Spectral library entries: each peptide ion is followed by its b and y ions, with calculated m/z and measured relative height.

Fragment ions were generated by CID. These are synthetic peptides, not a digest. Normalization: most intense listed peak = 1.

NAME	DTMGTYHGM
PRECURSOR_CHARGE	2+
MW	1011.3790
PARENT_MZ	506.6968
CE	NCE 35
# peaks
150.058 (0.03)(y1)  207.080 (0.05)(y2)  217.082 (0.26)(b2)  254.105 (0.05)(y4(2+))  333.139 (0.01)(y6(2+))  344.139 (0.06)(y3)
348.122 (0.07)(b3)  398.659 (0.49)(y7(2+))  405.144 (0.09)(b4)  432.171 (0.02)(b8(2+))  449.183 (0.03)(y8(2+))  506.192 (0.01)(b5)
507.202 (0.01)(y4)  608.250 (0.18)(y5)  665.271 (1.00)(y6)  669.255 (0.02)(b6)  796.312 (0.54)(y7)  806.314 (0.05)(b7)
863.335 (0.02)(b8)
//

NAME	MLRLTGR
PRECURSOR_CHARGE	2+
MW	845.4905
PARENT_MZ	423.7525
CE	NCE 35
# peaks
175.119 (0.42)(y1)  232.140 (0.12)(y2)  245.132 (0.17)(b2)  301.690 (0.19)(y5(2+))  308.186 (0.01)(b5(2+))  333.188 (0.36)(y3)
336.697 (0.03)(b6(2+))  358.232 (0.21)(y6(2+))  401.233 (0.90)(b3)  446.272 (1.00)(y4)  514.317 (0.10)(b4)  602.373 (0.05)(y5)
615.365 (0.20)(b5)  672.386 (0.60)(b6)  715.457 (0.02)(y6)
//

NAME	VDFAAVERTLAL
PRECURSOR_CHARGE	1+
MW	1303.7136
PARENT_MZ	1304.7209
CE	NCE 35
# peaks
362.171 (0.01)(b3)  417.271 (0.01)(y4)  433.208 (0.01)(b4)  504.245 (0.01)(b5)  573.372 (0.05)(y5)  603.314 (0.01)(b6)
702.414 (0.01)(y6)  732.356 (0.01)(b7)  801.483 (0.01)(y7)  872.520 (0.01)(y8)  888.457 (0.03)(b8)  943.557 (0.02)(y9)
989.505 (0.01)(b9)  1090.625 (1.00)(y10)  1102.589 (0.03)(b10)  1173.626 (0.07)(b11)  1205.652 (0.01)(y11)
//

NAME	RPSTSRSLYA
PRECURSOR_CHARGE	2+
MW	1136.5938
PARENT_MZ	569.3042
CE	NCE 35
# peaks
253.118 (0.20)(y2)  254.161 (0.09)(b2)  265.140 (0.01)(b5(2+))  305.171 (0.01)(y5(2+))  341.193 (0.02)(b3)  343.191 (0.19)(b6(2+))
348.687 (0.01)(y6(2+))  366.202 (0.01)(y3)  386.707 (0.15)(b7(2+))  399.211 (0.04)(y7(2+))  442.241 (0.04)(b4)  443.249 (0.10)(b8(2+))
453.234 (0.04)(y4)  491.254 (0.14)(y9(2+))  524.780 (1.00)(b9(2+))  529.273 (0.07)(b5)  609.336 (0.01)(y5)  685.374 (0.02)(b6)
696.367 (0.04)(y6)  772.406 (0.03)(b7)  797.415 (0.05)(y7)  884.447 (0.12)(y8)  885.490 (0.05)(b8)  981.500 (0.56)(y9)
1048.553 (0.01)(b9)
//

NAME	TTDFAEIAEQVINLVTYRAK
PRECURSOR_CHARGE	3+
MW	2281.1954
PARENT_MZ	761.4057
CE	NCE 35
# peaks
218.150 (0.01)(y2)  269.161 (0.01)(y4(2+))  318.130 (0.12)(b3)  369.219 (0.02)(y6(2+))  374.251 (0.03)(y3)  465.198 (0.10)(b4)
482.782 (0.09)(y8(2+))  536.235 (0.10)(b5)  537.314 (0.06)(y4)  539.324 (0.02)(y9(2+))  588.859 (0.07)(y10(2+))  638.362 (0.06)(y5)
652.888 (0.10)(y11(2+))  665.278 (0.10)(b6)  717.409 (0.33)(y12(2+))  737.430 (0.05)(y6)  752.928 (0.54)(y13(2+))  778.362 (0.06)(b7)
809.470 (0.69)(y14(2+))  849.399 (0.05)(b8)  850.515 (0.03)(y7)  873.991 (1.00)(y15(2+))  964.557 (0.02)(y8)  978.441 (0.05)(b9)
1033.034 (0.20)(b18(2+))  1068.552 (0.02)(b19(2+))  1077.641 (0.02)(y9)  1106.500 (0.08)(b10)  1176.710 (0.01)(y10)  1205.568 (0.01)(b11)
1304.769 (0.01)(y11)  1318.652 (0.01)(b12)  1432.695 (0.01)(b13)  1433.811 (0.01)(y12)  1746.975 (0.01)(y15)
//

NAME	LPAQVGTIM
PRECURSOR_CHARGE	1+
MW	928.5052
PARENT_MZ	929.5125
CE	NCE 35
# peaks
282.181 (0.01)(b3)  364.190 (0.01)(y3)  410.240 (0.17)(b4)  421.212 (0.03)(y4)  509.308 (0.31)(b5)  520.280 (0.05)(y5)
566.330 (0.08)(b6)  648.339 (0.07)(y6)  667.377 (0.36)(b7)  719.376 (0.06)(y7)  780.461 (1.00)(b8)  816.428 (0.08)(y8)
//

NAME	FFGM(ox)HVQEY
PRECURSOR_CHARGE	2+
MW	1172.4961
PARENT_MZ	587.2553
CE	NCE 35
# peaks
182.081 (0.11)(y1)  295.144 (0.18)(b2)  311.124 (0.10)(y2)  338.158 (0.01)(y5(2+))  352.166 (0.03)(b3)  368.168 (0.01)(b6(2+))
432.197 (0.09)(b7(2+))  439.182 (0.09)(y3)  440.187 (0.03)(y7(2+))  496.718 (1.00)(b8(2+))  499.201 (0.03)(b4)  513.721 (0.14)(y8(2+))
538.251 (0.05)(y4)  636.260 (0.06)(b5)  675.310 (0.05)(y5)  735.328 (0.30)(b6)  822.345 (0.02)(y6)  863.387 (0.74)(b7)
879.367 (0.65)(y7)  992.429 (0.27)(b8)  1026.435 (0.04)(y8)
//